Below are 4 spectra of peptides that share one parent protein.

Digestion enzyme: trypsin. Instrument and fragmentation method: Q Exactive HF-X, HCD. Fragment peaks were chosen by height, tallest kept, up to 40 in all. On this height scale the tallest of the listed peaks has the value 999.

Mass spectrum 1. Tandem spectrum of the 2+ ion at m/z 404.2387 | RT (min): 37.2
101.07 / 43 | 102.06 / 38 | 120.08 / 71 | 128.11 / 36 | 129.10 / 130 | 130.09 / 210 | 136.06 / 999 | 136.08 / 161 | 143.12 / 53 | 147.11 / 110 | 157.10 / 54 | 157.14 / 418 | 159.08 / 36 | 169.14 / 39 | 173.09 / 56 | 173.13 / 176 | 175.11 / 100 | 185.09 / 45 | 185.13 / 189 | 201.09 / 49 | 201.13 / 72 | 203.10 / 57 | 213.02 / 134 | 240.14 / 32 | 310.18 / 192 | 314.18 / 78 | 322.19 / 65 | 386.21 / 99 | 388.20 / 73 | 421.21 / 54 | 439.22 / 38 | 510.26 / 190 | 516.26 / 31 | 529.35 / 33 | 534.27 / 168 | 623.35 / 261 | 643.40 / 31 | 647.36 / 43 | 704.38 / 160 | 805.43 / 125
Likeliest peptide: ALIAEYK
Estimated confidence: near certain
Runners-up: nothing close
Peak identities:
101.07 / 43 n/a | 102.06 / 38 E immonium | 120.08 / 71 n/a | 128.11 / 36 n/a | 129.10 / 130 y1-H2O | 130.09 / 210 y1-NH3 | 136.06 / 999 n/a | 136.08 / 161 Y immonium | 143.12 / 53 n/a | 147.11 / 110 y1 | 157.10 / 54 n/a | 157.14 / 418 a2 | 159.08 / 36 n/a | 169.14 / 39 n/a | 173.09 / 56 n/a | 173.13 / 176 n/a | 175.11 / 100 n/a | 185.09 / 45 n/a | 185.13 / 189 b2 | 201.09 / 49 n/a | 201.13 / 72 n/a | 203.10 / 57 n/a | 213.02 / 134 n/a | 240.14 / 32 n/a | 310.18 / 192 y2 | 314.18 / 78 int. IAE | 322.19 / 65 n/a | 386.21 / 99 n/a | 388.20 / 73 n/a | 421.21 / 54 y3-H2O | 439.22 / 38 y3 | 510.26 / 190 y4 | 516.26 / 31 n/a | 529.35 / 33 n/a | 534.27 / 168 n/a | 623.35 / 261 y5 | 643.40 / 31 n/a | 647.36 / 43 n/a | 704.38 / 160 n/a | 805.43 / 125 n/a

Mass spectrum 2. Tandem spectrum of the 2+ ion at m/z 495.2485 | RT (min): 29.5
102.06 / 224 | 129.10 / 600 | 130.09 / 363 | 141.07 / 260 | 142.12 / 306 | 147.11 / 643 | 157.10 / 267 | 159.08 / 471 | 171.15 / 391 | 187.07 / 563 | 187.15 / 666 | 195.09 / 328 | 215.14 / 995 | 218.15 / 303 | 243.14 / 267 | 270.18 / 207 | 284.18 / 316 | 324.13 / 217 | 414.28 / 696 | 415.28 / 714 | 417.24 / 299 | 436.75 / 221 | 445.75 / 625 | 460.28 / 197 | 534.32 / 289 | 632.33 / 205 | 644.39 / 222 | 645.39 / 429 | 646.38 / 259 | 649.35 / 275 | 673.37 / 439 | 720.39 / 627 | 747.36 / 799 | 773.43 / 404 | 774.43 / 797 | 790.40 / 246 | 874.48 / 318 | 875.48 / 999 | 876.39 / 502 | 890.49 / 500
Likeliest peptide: IEDGDIEAK
Estimated confidence: near certain
Runners-up: nothing close
Peak identities:
102.06 / 224 E immonium | 129.10 / 600 y1-H2O | 130.09 / 363 y1-NH3 | 141.07 / 260 n/a | 142.12 / 306 n/a | 147.11 / 643 y1 | 157.10 / 267 n/a | 159.08 / 471 n/a | 171.15 / 391 n/a | 187.07 / 563 n/a | 187.15 / 666 n/a | 195.09 / 328 n/a | 215.14 / 995 a2 | 218.15 / 303 y2 | 243.14 / 267 b2 | 270.18 / 207 n/a | 284.18 / 316 n/a | 324.13 / 217 n/a | 414.28 / 696 n/a | 415.28 / 714 n/a | 417.24 / 299 n/a | 436.75 / 221 n/a | 445.75 / 625 n/a | 460.28 / 197 y4 | 534.32 / 289 n/a | 632.33 / 205 y6 | 644.39 / 222 n/a | 645.39 / 429 n/a | 646.38 / 259 n/a | 649.35 / 275 n/a | 673.37 / 439 n/a | 720.39 / 627 n/a | 747.36 / 799 y7 | 773.43 / 404 n/a | 774.43 / 797 n/a | 790.40 / 246 n/a | 874.48 / 318 n/a | 875.48 / 999 n/a | 876.39 / 502 n/a | 890.49 / 500 n/a
Apparently also in the isolation window: VGLADHLHK [z=2] - 157.10 is b2, 270.18 is b3, 284.18 is y2, 534.32 is y4, 649.35 is y5, 720.39 is y6, 890.49 is y8

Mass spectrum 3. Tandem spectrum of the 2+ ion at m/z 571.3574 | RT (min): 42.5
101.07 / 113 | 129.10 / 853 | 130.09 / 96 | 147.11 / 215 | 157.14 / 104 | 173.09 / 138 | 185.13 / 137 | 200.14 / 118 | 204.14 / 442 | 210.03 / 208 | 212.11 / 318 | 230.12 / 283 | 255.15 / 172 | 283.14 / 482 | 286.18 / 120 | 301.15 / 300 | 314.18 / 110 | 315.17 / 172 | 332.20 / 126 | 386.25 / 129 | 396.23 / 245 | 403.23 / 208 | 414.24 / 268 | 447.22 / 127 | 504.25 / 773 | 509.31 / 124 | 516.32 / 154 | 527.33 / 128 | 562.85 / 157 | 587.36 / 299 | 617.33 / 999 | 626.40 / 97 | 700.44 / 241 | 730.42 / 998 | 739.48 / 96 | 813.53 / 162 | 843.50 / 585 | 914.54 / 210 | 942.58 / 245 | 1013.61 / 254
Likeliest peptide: KAELLALAQGK
Estimated confidence: near certain
Runners-up: nothing close
Peak identities:
101.07 / 113 Q immonium | 129.10 / 853 y1-H2O | 130.09 / 96 y1-NH3 | 147.11 / 215 y1 | 157.14 / 104 n/a | 173.09 / 138 n/a | 185.13 / 137 n/a | 200.14 / 118 b2 | 204.14 / 442 y2 | 210.03 / 208 n/a | 212.11 / 318 n/a | 230.12 / 283 n/a | 255.15 / 172 n/a | 283.14 / 482 n/a | 286.18 / 120 n/a | 301.15 / 300 n/a | 314.18 / 110 n/a | 315.17 / 172 y3-NH3 | 332.20 / 126 y3 | 386.25 / 129 n/a | 396.23 / 245 n/a | 403.23 / 208 y4 | 414.24 / 268 n/a | 447.22 / 127 n/a | 504.25 / 773 n/a | 509.31 / 124 n/a | 516.32 / 154 y5 | 527.33 / 128 n/a | 562.85 / 157 p-NH3 2+ | 587.36 / 299 y6 | 617.33 / 999 n/a | 626.40 / 97 b6 | 700.44 / 241 y7 | 730.42 / 998 n/a | 739.48 / 96 b7 | 813.53 / 162 y8 | 843.50 / 585 n/a | 914.54 / 210 n/a | 942.58 / 245 y9 | 1013.61 / 254 y10

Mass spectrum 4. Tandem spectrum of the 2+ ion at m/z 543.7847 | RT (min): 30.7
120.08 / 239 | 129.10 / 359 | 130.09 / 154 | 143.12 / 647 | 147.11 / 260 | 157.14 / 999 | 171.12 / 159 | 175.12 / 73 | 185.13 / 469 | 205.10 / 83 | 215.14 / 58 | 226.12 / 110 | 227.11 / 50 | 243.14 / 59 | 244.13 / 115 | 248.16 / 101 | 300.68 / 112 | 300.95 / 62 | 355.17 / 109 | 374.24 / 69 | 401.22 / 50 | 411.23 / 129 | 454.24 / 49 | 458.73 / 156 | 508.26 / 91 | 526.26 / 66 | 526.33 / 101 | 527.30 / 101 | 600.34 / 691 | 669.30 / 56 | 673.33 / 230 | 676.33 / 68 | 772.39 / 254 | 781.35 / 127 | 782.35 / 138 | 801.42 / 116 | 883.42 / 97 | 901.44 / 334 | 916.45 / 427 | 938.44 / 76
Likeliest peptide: AVDKFDYTK
Estimated confidence: near certain
Runners-up: nothing close
Peak identities:
120.08 / 239 F immonium | 129.10 / 359 y1-H2O | 130.09 / 154 y1-NH3 | 143.12 / 647 a2 | 147.11 / 260 y1 | 157.14 / 999 n/a | 171.12 / 159 b2 | 175.12 / 73 n/a | 185.13 / 469 n/a | 205.10 / 83 n/a | 215.14 / 58 n/a | 226.12 / 110 n/a | 227.11 / 50 n/a | 243.14 / 59 n/a | 244.13 / 115 n/a | 248.16 / 101 y2 | 300.68 / 112 n/a | 300.95 / 62 n/a | 355.17 / 109 n/a | 374.24 / 69 n/a | 401.22 / 50 y6 2+ | 411.23 / 129 y3 | 454.24 / 49 n/a | 458.73 / 156 y7 2+ | 508.26 / 91 y8 2+ | 526.26 / 66 y4 | 526.33 / 101 n/a | 527.30 / 101 n/a | 600.34 / 691 n/a | 669.30 / 56 n/a | 673.33 / 230 y5 | 676.33 / 68 b6 | 772.39 / 254 n/a | 781.35 / 127 n/a | 782.35 / 138 n/a | 801.42 / 116 y6 | 883.42 / 97 n/a | 901.44 / 334 n/a | 916.45 / 427 y7 | 938.44 / 76 n/a
Apparently also in the isolation window: ALEGDPEQVK [z=2] - 185.13 is b2, 374.24 is y3, 600.34 is y5, 772.39 is y7, 901.44 is y8

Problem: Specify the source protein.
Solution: RNA polymerase sigma factor SigA (rpoD, A0AB35G0F0, Leuconostoc gelidum).

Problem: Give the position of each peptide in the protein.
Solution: KAELLALAQGK (30-40), ALIAEYK (74-80), IEDGDIEAK (184-192), AVDKFDYTK (231-239).

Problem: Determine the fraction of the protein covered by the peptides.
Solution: 8%, that is 36 of 432 residues.